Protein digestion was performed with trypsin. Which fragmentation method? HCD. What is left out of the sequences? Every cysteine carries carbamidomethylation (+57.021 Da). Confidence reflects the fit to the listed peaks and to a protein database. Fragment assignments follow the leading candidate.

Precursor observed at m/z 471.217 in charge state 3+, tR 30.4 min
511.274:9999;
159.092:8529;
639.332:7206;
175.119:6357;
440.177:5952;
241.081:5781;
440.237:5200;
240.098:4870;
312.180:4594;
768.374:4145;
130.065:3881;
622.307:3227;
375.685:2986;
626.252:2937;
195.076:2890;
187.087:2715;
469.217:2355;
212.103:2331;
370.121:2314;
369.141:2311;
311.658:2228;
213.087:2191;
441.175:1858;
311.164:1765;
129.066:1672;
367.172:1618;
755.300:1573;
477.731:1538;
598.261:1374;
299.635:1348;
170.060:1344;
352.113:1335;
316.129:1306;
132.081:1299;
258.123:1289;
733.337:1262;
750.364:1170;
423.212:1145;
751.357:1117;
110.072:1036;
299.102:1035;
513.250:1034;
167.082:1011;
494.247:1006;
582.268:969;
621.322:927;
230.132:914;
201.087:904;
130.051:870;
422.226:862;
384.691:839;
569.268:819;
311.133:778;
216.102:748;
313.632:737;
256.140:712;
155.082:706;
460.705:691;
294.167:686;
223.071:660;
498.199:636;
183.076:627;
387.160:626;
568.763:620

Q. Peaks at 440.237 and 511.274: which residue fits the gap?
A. It works out to 71.037, which fits alanine (A) (residue mass 71.037).

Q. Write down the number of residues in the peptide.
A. Residues: 11.

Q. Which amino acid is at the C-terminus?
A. Arginine, i.e. R.

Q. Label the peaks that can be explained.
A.
511.27  y4
159.09  imm(W)
639.33  y5
175.12  y1
440.18  b4-H2O
241.08  b2-NH3
440.24  y3
240.10  b2-H2O
312.18  y2
768.37  y6
622.31  y5-NH3
375.69  y6-H2O++
626.25  b5-H2O
469.22  y7-NH3++
370.12  b3-NH3
369.14  b3-H2O
311.66  y5-NH3++
755.30  b6-H2O
477.73  y7++
316.13  int(WE)
258.12  int(AW)
750.36  y6-H2O
423.21  y3-NH3
110.07  imm(H)
513.25  y8++
494.25  y4-NH3
201.09  int(EA)
422.23  y3-H2O
384.69  y6++
569.27  y9-H2O++ 13C
256.14  y4++
294.17  y2-H2O
183.08  int(EA-H2O)
568.76  y9-H2O++

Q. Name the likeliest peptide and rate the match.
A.
1. QEEAWEQAQHR 99%

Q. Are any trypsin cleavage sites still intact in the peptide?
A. Count: 0.

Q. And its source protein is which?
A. Interleukin-9 receptor (IL9R, Q01113), residues 188 to 198.

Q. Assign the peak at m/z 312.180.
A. The identity of the m/z 312.180 peak is y2: the last 2 residues (HR), charge 1+.